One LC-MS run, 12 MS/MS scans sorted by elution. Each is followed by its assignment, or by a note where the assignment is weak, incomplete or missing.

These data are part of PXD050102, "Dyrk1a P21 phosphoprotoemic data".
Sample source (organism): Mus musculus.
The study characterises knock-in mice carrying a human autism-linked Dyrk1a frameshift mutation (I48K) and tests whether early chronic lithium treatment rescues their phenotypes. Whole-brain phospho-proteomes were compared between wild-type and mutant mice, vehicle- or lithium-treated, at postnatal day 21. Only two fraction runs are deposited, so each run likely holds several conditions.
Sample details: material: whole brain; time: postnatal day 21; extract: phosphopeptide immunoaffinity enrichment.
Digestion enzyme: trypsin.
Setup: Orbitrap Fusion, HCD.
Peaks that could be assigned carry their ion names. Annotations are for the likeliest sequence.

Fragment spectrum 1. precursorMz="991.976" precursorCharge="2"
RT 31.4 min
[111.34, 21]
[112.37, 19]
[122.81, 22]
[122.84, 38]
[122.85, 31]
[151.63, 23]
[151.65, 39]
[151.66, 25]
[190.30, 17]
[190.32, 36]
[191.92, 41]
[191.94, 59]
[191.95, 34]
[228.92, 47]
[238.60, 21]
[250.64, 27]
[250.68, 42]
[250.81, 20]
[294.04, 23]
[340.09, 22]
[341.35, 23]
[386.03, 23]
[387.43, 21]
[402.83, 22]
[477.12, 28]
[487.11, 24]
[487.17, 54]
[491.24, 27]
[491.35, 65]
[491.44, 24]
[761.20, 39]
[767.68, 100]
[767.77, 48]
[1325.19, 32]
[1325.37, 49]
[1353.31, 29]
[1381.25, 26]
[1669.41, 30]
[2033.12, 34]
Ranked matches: unidentified

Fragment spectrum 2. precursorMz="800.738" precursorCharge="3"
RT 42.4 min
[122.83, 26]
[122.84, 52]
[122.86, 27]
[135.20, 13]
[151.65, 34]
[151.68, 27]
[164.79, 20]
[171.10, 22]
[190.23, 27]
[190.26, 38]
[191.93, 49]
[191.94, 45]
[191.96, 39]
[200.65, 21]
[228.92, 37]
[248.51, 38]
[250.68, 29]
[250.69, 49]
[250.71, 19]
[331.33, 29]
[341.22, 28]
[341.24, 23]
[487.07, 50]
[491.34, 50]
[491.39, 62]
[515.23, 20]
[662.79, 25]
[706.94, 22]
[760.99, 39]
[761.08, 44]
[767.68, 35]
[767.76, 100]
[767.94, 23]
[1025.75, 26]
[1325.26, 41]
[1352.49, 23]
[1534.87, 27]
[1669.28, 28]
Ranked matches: unidentified

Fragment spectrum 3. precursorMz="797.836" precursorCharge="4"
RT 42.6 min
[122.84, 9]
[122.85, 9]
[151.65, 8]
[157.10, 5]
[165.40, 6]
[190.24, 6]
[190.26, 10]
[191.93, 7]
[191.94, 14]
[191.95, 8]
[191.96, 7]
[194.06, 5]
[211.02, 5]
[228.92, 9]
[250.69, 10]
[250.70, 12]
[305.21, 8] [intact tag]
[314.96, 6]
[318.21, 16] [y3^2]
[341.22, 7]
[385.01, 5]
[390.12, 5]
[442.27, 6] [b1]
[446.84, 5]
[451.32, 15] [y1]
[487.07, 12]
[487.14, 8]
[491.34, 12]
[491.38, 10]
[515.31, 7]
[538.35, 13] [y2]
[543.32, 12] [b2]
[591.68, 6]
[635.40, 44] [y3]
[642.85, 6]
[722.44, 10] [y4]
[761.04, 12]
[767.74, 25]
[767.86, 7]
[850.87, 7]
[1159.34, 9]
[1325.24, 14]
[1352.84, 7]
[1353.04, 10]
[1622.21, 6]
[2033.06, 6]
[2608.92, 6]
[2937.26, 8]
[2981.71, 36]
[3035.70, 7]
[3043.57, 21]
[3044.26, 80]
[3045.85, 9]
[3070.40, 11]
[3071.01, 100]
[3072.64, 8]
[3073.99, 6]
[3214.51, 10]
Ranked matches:
1. (tmtpro)-HTPNTS(ph)DNEGS(ph)DTEVC(cam)GSNSPSK(tmtpro) (20%)
2. (tmtpro)-HTPNT(ph)S(ph)DNEGSDTEVC(cam)GSNSPSK(tmtpro) (10%)
3. (tmtpro)-HTPNTS(ph)DNEGSDT(ph)EVC(cam)GSNSPSK(tmtpro) (10%)
4. (tmtpro)-HTPNTS(ph)DNEGSDTEVC(cam)GS(ph)NSPSK(tmtpro) (10%)
5. another sequence or form (50%)
Positional isomers that this scan does not fully resolve.

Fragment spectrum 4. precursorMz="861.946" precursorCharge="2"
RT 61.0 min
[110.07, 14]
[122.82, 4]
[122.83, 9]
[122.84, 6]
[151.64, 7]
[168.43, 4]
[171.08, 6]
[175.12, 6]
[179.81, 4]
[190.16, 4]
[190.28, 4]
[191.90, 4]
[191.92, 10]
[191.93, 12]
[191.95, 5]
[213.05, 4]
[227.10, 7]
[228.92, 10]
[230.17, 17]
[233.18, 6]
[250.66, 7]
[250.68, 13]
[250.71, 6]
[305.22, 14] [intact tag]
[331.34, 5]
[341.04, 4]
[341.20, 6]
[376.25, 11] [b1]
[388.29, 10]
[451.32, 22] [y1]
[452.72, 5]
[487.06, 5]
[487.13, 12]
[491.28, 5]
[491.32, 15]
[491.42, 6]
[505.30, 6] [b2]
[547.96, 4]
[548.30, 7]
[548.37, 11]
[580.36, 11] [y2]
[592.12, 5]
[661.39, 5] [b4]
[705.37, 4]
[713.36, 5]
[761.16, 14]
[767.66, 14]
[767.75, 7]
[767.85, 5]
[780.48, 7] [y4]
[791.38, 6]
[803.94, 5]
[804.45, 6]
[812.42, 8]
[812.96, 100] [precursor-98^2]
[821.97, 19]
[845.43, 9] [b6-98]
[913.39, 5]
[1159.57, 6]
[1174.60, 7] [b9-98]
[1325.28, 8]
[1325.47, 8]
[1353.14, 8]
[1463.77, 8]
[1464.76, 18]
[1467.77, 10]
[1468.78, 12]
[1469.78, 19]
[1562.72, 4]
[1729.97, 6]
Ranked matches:
1. (tmtpro)-AEGVS(ph)DTVEK(tmtpro) (80%)
2. another sequence or form (20%)

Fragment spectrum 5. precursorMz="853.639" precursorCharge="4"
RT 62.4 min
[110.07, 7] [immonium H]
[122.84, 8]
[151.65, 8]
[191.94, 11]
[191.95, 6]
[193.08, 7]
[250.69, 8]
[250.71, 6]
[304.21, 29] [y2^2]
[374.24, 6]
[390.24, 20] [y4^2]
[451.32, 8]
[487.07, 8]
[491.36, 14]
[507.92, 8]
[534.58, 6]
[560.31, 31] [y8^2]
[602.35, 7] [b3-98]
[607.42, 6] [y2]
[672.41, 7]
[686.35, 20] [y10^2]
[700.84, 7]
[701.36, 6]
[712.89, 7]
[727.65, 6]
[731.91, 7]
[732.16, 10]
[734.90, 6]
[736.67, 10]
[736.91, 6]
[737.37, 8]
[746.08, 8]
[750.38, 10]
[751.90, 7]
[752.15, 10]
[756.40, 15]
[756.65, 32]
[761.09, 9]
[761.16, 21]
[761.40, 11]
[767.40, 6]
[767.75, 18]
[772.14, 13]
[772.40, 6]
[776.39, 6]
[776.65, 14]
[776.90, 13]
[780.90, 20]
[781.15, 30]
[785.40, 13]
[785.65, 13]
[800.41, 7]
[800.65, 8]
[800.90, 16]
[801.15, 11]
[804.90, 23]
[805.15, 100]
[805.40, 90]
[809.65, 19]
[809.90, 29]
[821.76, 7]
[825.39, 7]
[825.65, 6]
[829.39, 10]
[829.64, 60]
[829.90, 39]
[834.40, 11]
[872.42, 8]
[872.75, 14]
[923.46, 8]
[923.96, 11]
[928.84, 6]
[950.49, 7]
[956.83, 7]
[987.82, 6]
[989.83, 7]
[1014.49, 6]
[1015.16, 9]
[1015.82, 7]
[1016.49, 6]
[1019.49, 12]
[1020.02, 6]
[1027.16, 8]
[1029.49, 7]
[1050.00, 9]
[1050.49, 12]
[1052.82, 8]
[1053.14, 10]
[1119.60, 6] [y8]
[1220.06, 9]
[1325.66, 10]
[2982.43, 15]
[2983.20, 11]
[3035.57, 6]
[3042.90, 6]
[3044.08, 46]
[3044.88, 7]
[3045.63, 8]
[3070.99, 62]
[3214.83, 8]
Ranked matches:
1. (tmtpro)-S(ph)LDGEFSRPASVS(ph)ENHDAGPDGDK(tmtpro)R (10%)
2. (tmtpro)-S(ph)LDGEFSRPAS(ph)VSENHDAGPDGDK(tmtpro)R (10%)
3. (tmtpro)-S(ph)LDGEFS(ph)RPASVSENHDAGPDGDK(tmtpro)R (10%)
4. another sequence or form (70%)
Positional isomers that this scan does not fully resolve.

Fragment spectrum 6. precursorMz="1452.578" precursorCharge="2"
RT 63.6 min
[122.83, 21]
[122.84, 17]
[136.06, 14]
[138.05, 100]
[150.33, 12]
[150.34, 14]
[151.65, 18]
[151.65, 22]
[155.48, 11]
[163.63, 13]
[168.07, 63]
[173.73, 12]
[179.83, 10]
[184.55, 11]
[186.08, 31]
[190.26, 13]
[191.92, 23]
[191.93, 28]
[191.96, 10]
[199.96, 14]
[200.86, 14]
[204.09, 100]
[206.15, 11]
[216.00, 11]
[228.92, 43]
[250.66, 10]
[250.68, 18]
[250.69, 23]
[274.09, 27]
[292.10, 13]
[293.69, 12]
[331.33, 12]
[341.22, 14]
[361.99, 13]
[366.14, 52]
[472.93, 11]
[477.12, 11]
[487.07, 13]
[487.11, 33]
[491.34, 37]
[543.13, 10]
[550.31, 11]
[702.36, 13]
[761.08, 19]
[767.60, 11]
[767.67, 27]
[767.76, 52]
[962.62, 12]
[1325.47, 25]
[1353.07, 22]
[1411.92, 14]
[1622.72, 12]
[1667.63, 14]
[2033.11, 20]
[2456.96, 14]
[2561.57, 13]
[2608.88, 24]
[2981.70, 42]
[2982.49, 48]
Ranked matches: not identified

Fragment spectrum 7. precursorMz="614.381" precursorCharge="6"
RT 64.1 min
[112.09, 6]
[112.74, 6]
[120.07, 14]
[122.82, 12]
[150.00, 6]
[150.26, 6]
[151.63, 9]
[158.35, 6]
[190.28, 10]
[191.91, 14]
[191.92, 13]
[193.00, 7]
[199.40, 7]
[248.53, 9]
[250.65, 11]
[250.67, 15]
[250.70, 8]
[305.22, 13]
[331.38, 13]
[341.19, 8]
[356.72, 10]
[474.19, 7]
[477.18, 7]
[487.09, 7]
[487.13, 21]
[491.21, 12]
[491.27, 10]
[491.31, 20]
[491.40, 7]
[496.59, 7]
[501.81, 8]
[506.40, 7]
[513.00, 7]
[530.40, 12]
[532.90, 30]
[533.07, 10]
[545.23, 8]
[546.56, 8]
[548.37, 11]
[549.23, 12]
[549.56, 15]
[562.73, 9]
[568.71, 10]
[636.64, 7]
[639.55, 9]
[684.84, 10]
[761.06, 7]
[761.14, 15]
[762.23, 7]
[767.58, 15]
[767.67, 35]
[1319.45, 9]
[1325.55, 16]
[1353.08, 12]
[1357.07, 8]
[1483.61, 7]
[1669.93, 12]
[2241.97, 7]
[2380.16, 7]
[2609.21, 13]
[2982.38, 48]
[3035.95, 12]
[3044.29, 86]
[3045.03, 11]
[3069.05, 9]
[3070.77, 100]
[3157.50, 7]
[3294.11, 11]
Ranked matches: none found

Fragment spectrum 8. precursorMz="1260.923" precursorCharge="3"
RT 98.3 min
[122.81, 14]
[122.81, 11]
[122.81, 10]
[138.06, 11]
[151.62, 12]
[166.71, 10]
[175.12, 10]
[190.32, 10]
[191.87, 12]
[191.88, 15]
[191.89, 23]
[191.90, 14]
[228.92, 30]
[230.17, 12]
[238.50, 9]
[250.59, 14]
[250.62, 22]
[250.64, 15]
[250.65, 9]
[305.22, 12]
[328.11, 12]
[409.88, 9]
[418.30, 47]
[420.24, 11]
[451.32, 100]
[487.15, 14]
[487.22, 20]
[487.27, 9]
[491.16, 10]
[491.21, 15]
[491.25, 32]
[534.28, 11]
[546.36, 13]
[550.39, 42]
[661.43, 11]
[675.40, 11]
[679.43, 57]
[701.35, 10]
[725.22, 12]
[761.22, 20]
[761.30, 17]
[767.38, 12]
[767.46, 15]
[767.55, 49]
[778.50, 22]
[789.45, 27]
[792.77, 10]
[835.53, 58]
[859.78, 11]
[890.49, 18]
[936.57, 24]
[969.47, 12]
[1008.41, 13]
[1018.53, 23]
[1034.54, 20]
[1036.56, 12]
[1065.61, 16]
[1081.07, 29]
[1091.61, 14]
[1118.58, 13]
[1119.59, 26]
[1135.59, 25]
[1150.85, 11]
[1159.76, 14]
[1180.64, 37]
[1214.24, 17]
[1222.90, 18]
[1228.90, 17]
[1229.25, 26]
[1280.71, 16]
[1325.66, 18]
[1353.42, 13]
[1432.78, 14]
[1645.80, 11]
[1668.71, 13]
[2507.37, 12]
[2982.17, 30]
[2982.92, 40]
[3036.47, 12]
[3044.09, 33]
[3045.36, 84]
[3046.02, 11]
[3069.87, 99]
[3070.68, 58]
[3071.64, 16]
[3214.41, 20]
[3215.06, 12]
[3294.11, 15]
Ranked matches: unknown

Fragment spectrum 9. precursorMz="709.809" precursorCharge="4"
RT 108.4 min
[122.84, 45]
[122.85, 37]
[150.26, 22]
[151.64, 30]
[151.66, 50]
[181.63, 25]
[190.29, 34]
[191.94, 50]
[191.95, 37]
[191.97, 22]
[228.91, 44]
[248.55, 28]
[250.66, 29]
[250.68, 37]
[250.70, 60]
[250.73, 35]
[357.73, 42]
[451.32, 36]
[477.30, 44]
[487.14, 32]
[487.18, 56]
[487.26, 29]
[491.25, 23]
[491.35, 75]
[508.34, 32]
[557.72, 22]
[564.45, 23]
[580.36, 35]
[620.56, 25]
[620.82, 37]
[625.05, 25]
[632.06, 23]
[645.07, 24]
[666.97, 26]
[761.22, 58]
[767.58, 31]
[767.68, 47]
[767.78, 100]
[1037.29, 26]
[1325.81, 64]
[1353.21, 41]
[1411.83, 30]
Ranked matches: none found

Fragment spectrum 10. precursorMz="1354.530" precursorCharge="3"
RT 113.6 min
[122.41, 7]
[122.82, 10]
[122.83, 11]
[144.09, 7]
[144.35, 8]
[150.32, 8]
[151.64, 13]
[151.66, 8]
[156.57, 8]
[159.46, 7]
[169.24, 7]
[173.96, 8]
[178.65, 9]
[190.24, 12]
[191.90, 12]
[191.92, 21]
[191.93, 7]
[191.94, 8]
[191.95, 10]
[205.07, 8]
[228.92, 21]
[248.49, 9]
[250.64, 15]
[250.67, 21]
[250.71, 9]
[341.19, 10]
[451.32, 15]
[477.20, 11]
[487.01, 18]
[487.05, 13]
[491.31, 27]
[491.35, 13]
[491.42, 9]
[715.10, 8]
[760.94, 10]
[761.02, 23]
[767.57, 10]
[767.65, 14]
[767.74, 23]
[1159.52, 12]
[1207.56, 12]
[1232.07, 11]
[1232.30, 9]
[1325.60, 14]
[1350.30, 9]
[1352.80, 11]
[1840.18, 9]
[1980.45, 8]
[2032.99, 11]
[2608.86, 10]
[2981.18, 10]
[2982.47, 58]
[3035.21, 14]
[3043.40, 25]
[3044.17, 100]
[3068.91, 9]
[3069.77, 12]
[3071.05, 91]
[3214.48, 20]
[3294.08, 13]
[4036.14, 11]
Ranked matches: no confident match

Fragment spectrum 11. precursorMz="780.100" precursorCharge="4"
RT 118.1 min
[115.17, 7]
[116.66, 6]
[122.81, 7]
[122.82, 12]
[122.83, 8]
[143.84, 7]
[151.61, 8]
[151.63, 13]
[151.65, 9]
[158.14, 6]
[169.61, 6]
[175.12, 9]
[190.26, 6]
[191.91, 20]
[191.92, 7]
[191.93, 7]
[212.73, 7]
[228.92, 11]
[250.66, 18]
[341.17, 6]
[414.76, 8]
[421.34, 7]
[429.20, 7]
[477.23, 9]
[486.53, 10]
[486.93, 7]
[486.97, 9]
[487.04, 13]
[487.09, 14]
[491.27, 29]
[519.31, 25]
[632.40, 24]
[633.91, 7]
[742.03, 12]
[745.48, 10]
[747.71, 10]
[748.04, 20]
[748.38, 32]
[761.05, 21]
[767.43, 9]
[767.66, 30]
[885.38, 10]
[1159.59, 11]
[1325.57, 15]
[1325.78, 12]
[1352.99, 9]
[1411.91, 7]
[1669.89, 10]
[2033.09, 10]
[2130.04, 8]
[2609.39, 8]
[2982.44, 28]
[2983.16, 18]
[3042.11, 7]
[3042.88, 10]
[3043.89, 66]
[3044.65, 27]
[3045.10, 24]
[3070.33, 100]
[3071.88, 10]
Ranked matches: unassigned

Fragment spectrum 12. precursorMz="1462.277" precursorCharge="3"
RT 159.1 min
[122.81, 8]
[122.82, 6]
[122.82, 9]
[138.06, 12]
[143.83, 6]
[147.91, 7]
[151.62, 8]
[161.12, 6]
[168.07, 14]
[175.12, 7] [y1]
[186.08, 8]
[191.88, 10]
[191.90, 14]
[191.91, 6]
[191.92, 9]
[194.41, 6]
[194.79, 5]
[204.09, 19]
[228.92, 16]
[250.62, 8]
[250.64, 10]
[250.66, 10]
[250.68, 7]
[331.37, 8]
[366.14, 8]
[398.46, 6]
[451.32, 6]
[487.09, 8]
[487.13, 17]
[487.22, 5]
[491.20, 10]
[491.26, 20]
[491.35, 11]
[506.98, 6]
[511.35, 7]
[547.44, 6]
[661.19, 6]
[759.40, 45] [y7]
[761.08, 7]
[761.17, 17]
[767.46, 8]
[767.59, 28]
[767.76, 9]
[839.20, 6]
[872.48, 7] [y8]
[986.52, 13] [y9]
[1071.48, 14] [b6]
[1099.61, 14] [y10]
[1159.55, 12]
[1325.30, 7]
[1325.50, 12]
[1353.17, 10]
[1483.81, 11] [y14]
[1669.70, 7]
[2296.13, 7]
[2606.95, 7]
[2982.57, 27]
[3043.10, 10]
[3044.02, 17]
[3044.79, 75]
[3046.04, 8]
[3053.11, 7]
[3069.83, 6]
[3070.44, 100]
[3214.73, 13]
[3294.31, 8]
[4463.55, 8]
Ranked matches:
1. (tmtpro)-DETEYEYS(ph)GSEEEEEENDS(ph)GEPSSILNLPGESTLR (15%)
2. (tmtpro)-DETEYEYS(ph)GS(ph)EEEEEENDSGEPSSILNLPGESTLR (10%)
3. (tmtpro)-DETEYEY(ph)S(ph)GSEEEEEENDSGEPSSILNLPGESTLR (10%)
4. (tmtpro)-DETEYEY(ph)SGS(ph)EEEEEENDSGEPSSILNLPGESTLR (5%)
5. another sequence or form (60%)
Positional isomers that this scan does not fully resolve.